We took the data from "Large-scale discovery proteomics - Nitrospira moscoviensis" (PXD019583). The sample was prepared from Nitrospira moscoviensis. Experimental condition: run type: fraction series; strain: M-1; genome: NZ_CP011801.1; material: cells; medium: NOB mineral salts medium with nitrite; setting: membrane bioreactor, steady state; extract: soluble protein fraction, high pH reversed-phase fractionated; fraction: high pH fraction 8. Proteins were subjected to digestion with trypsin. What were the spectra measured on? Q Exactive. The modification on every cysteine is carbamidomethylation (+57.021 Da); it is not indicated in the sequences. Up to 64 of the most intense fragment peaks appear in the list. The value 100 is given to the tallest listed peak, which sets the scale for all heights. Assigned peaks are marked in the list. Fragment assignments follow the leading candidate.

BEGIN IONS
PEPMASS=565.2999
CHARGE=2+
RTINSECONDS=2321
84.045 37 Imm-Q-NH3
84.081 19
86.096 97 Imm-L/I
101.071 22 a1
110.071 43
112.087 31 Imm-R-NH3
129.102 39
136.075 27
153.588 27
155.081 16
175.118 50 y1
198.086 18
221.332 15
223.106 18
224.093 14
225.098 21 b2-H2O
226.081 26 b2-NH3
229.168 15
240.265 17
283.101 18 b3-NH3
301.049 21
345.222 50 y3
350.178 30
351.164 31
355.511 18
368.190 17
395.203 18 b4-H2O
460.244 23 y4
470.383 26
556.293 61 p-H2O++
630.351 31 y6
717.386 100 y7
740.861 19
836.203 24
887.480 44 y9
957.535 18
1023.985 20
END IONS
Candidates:
  QNGLSGLDVAR | confident
PTMs: none; Precursor mass error: -3.1 ppm; Intensity explained: 56%; Bond coverage: 6 of 10; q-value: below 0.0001; Protein: Glycosyltransferase 2-like domain-containing protein (NITMOv2_3499, A0A0K2GG19); Species: Nitrospira moscoviensis; Measured neutral mass: 1128.585 Da